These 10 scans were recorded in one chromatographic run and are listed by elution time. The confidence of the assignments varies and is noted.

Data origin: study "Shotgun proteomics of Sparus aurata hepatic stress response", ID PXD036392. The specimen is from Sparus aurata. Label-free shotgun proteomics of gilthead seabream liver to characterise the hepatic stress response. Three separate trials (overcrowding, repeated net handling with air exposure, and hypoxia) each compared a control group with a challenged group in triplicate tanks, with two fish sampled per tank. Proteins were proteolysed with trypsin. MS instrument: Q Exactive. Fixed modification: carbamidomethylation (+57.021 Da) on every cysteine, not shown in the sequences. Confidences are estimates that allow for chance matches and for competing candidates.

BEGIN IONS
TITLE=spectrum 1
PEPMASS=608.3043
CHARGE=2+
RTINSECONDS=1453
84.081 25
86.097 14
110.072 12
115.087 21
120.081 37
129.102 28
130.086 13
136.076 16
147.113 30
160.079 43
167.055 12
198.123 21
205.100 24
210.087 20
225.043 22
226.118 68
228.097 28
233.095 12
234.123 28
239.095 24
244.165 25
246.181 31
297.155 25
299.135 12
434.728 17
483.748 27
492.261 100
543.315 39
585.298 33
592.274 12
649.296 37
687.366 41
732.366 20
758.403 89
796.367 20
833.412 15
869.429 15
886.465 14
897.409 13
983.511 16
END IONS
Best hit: MTPQAGSPAEVK - 0.99
Mass error: -2.0 ppm | Bonds covered: 7 of 11 | Source protein: Cordon-bleu WH2 repeat protein like 1 (COBLL1, A0A671XJD6)
Assignments: 84.08 (immonium K-NH3), 129.10 (y1-H2O), 130.09 (y1-NH3), 147.11 (y1), 198.12 (internal-PQ-CO), 205.10 (a2), 226.12 (internal-PQ), 233.10 (b2), 246.18 (y2), 297.16 (internal-PQA), 434.73 (y9-H2O^2), 483.75 (y10-NH3^2), 492.26 (y10^2), 543.32 (y5), 687.37 (y7), 758.40 (y8), 869.43 (y9-NH3), 886.47 (y9), 983.51 (y10)

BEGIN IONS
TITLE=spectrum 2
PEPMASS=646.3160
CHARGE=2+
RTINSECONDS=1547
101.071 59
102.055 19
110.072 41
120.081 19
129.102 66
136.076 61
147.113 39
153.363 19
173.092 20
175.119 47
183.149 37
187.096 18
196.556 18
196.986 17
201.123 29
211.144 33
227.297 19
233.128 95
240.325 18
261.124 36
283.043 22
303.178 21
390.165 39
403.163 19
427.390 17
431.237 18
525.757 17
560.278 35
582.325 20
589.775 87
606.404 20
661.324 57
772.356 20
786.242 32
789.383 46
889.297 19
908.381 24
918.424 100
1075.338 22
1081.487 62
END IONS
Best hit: IPYEQTEQQR - 0.99
Mass error: -2.3 ppm | Bonds covered: 9 of 9 | Source protein: phosphatidate phosphatase (LPIN3, A0A671XT26)
Assignments: 101.07 (immonium Q), 102.06 (immonium E), 136.08 (immonium Y), 175.12 (y1), 183.15 (a2), 211.14 (b2), 233.13 (internal-PY-CO), 261.12 (internal-PY), 303.18 (y2), 390.17 (internal-PYE), 431.24 (y3), 560.28 (y4), 589.78 (y9^2), 661.32 (y5), 772.36 (y6-NH3), 789.38 (y6), 918.42 (y7), 1081.49 (y8)

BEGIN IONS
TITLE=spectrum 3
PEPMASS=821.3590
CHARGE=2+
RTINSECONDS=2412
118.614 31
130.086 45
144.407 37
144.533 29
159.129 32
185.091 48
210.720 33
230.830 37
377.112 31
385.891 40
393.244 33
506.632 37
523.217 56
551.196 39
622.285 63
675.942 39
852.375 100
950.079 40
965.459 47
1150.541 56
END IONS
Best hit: TTECGQLTEVTCDK - 0.90
Mass error: +0.8 ppm | Bonds covered: 5 of 13 | Source protein: Neural cell adhesion molecule 3 (ncam3, A0A671WMP0)
Assignments: 130.09 (y1-NH3), 185.09 (b2-H2O), 377.11 (internal-TCD), 523.22 (y4), 622.29 (y5), 852.38 (y7), 965.46 (y8), 1150.54 (y10)

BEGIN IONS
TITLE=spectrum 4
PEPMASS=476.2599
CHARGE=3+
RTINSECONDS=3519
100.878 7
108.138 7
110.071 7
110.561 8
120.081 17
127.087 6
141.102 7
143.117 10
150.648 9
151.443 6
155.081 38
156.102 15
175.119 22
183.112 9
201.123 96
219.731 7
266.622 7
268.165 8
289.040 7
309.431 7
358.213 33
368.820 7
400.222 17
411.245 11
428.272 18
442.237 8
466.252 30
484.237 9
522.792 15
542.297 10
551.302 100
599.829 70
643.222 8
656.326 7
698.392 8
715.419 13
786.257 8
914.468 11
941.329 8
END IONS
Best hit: DIPGLTDSTVPRR - 0.99
Mass error: +0.2 ppm | Bonds covered: 7 of 12 | Source protein: 40S ribosomal protein S6 (RPS6, A0A671WV63)
Assignments: 127.09 (internal-PG-CO), 155.08 (internal-PG), 175.12 (y1), 201.12 (a2), 268.17 (internal-IPG), 358.21 (y6^2), 400.22 (y11^3), 411.25 (y3-NH3), 428.27 (y3), 466.25 (y8^2), 484.24 (internal-PGLTD), 522.79 (y9^2), 542.30 (y10-H2O^2), 551.30 (y10^2), 599.83 (y11^2), 698.39 (y6-NH3), 715.42 (y6), 914.47 (y8-NH3)

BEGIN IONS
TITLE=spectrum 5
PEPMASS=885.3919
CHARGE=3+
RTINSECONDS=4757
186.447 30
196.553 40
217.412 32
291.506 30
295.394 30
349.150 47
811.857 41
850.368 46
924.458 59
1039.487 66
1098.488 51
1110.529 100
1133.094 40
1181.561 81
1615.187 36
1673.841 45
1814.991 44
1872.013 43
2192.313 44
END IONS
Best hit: NAYTRDEFTNTCAADAEIETAYK - 0.90
Mass error: -2.4 ppm | Bonds covered: 7 of 22 | Source protein: Chloride intracellular channel protein (CLIC5, A0A671UMQ0)
Assignments: 349.15 (b3), 850.37 (b7), 924.46 (y8), 1039.49 (y9), 1098.49 (b9), 1110.53 (y10), 1181.56 (y11)

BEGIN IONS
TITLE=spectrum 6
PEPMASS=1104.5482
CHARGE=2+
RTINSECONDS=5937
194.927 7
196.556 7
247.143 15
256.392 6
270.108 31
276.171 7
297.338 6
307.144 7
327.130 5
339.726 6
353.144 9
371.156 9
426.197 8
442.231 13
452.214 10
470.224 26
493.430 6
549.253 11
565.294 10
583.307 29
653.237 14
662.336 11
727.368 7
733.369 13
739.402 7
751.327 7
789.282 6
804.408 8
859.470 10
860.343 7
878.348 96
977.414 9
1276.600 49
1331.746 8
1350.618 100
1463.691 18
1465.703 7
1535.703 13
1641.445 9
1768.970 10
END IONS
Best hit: FKPGDTVIPLYVPQCGECK - 0.90
Mass error: +2.9 ppm | Bonds covered: 7 of 18
Assignments: 270.11 (internal-PGD), 276.17 (b2), 307.14 (y2), 371.16 (internal-PGDT), 470.22 (internal-PGDTV), 583.31 (internal-PGDTVI), 653.24 (y5), 727.37 (b7-H2O), 860.34 (y7-H2O), 878.35 (y7), 977.41 (y8), 1350.62 (y11), 1463.69 (y12)

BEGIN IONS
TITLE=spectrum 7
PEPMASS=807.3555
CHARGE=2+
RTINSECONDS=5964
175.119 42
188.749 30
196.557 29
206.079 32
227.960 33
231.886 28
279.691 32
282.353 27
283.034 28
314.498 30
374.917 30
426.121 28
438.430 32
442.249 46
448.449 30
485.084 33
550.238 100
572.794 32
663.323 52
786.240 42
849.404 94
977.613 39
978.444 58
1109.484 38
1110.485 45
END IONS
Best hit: SSSSGVMEWIGSACR - 0.90
Mass error: -0.6 ppm | Bonds covered: 6 of 14 | Source protein: Translocase of outer mitochondrial membrane 6 homolog (yeast) (tomm6, A0A671XL43)
Assignments: 175.12 (y1), 550.24 (y5), 663.32 (y6), 849.40 (y7), 978.44 (y8), 1109.48 (y9), 1110.49 (y9 iso1)

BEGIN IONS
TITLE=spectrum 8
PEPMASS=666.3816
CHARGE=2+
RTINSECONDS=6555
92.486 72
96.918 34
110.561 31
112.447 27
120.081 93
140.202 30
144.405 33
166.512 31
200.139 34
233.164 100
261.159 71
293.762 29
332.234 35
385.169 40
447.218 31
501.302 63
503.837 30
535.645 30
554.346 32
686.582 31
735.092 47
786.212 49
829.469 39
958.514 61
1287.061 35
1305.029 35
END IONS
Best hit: LFLETNLPLSGK - 0.90
Mass error: -0.8 ppm | Bonds covered: 4 of 11 | Source protein: Nucleolar protein 56 (NOP56, A0A671U415)
Assignments: 120.08 (immonium F), 233.16 (a2), 261.16 (b2), 501.30 (y5), 829.47 (y8), 958.51 (y9)

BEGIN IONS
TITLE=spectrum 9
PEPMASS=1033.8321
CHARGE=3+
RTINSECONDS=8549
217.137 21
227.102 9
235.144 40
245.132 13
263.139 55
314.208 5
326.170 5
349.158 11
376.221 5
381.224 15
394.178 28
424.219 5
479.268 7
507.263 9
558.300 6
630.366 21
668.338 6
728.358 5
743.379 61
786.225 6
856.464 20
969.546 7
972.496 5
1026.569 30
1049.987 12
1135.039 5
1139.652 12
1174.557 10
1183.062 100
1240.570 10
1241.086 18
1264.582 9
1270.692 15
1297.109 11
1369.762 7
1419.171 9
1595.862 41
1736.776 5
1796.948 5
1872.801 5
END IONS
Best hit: YVMILDPGISSSQPEGSYWPFDEGLRR - 0.60
Assignments: 227.10 (internal-PE), 235.14 (a2), 245.13 (b2-H2O), 263.14 (b2), 326.17 (internal-LDP), 394.18 (b3), 479.27 (a4), 507.26 (b4), 630.37 (y5), 728.36 (y6-NH3), 972.50 (y8-NH3), 1174.56 (y21-NH3^2), 1183.06 (y21^2), 1240.57 (y22^2), 1297.11 (y23^2), 1419.17 (y25^2)

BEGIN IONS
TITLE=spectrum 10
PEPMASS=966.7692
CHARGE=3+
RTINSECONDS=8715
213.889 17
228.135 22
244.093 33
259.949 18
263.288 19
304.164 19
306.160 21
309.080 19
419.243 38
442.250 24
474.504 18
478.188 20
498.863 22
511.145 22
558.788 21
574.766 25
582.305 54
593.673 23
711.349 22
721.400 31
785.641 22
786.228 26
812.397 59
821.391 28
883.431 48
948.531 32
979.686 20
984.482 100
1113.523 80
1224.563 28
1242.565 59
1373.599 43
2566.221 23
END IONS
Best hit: VGFFNQQYADQLNMEETATEYLMR - 0.99
Mass error: -4.9 ppm | Bonds covered: 12 of 23 | Source protein: ATP-binding cassette sub-family F member 1 (ABCF1, A0A671U290)
Assignments: 228.14 (internal-LN), 244.09 (internal-DQ), 304.16 (b3), 306.16 (y2), 419.24 (y3), 582.31 (y4), 711.35 (y5), 812.40 (y6), 821.39 (b7), 883.43 (y7), 984.48 (y8), 1113.52 (y9), 1242.57 (y10), 1373.60 (y11)